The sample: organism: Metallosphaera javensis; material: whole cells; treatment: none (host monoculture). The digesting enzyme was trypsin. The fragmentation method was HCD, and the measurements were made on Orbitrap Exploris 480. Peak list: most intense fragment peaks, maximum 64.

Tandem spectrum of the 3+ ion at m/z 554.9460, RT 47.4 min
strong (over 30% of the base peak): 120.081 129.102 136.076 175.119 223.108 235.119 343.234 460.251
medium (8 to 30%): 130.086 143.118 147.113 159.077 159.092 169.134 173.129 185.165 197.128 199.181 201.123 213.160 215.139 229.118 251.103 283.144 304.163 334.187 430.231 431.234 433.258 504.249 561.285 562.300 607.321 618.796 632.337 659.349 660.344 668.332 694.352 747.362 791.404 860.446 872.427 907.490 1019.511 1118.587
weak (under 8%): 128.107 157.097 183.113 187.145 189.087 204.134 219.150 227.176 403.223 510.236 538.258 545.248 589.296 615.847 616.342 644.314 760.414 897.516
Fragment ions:
mz,ion
175.119,y1
304.163,y2
403.223,y3
460.251,y4
607.321,y5
694.352,y6
791.404,y7
1019.511,y9
1118.587,y10
545.248,b4
644.314,b5
872.427,b7
668.332,y12-NH3^2+
283.144,a2
334.187,internal-PHV
433.258,internal-PHVV
562.300,internal-PHVVE
659.349,internal-PHVVEP
120.081,Imm-F
136.076,Imm-Y
Possible sequences:
  FYPHVVEPSFGVER - 99%
Modified residues: none | Formula: C79H111N19O21 | Calculated monoisotopic mass: 1661.8202 Da | Precursor mass error: -2.4 ppm | Order taken from the database: F1-H4, V6-E7